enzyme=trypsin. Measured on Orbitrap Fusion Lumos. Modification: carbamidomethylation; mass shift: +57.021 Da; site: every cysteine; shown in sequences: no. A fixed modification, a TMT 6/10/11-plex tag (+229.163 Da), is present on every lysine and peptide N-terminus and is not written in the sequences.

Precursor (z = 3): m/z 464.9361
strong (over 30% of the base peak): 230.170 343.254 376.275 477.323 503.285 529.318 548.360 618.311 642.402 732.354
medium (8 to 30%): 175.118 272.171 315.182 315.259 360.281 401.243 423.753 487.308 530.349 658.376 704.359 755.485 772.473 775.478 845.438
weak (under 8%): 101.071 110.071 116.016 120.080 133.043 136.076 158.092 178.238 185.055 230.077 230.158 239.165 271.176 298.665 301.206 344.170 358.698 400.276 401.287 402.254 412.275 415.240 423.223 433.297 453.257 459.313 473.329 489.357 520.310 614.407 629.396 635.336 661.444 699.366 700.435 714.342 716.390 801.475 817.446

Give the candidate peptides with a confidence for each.
ICDNLATK [firm]

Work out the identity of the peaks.
133.04 imm C(cam), 230.08 int(DN), 230.16 y2-18^2, 230.17 cleaved tag, 239.17 y2^2, 315.26 a1, 343.25 b1, 376.28 y1, 459.31 y2-18, 477.32 y2, 503.29 b2, 530.35 y3-18, 548.36 y3, 618.31 b3, 661.44 y4, 704.36 a4, 714.34 b4-18, 732.35 b4, 817.45 a5, 845.44 b5

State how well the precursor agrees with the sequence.
m/z (calc) = 464.9356; error = +1.2 ppm.

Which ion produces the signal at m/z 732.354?
It is b4 at m/z 732.354: the first 4 residues (ICDN), charge 1+.

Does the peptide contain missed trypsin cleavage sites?
Missed sites: 0.

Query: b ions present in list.
b1, b2, b3, b4 and b5.